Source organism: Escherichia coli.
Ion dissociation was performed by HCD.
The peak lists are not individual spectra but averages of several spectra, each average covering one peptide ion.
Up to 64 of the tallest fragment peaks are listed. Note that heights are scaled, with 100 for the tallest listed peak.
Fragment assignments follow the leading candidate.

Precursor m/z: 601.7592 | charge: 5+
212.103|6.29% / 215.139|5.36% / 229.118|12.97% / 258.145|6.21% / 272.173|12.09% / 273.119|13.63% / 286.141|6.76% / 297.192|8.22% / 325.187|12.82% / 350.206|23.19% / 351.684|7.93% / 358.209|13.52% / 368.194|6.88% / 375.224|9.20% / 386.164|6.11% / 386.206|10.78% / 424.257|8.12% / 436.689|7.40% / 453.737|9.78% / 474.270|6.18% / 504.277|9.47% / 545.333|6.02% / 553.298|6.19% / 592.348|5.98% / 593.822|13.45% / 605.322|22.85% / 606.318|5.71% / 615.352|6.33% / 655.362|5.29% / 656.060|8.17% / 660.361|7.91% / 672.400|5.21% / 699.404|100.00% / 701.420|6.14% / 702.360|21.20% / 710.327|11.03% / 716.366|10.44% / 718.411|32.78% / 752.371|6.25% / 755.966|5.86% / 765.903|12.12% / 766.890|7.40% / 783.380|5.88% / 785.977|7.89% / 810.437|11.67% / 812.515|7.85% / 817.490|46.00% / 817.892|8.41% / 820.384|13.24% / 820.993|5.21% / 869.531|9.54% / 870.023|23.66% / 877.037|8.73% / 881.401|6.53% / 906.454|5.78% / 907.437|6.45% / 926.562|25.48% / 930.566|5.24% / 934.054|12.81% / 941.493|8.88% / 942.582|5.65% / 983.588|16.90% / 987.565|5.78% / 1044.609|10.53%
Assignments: 375.224 -> y(3) +VEK; 545.333 -> y(5) +GI; 699.404 -> y(7) +PG; 350.206 -> y(7)++; 258.145 -> y(2)-H2O; 810.437 -> y(8)-NH3; 212.103 -> PGG internal; 286.141 -> VEG internal; 325.187 -> PGGI internal; 424.257 -> PGGIV internal; 553.298 -> PGGIVE internal; 592.348 -> PVPALN internal
Suggested sequence: VIVEGINLVKKHQKPVPALNQPGGIVEK - 60%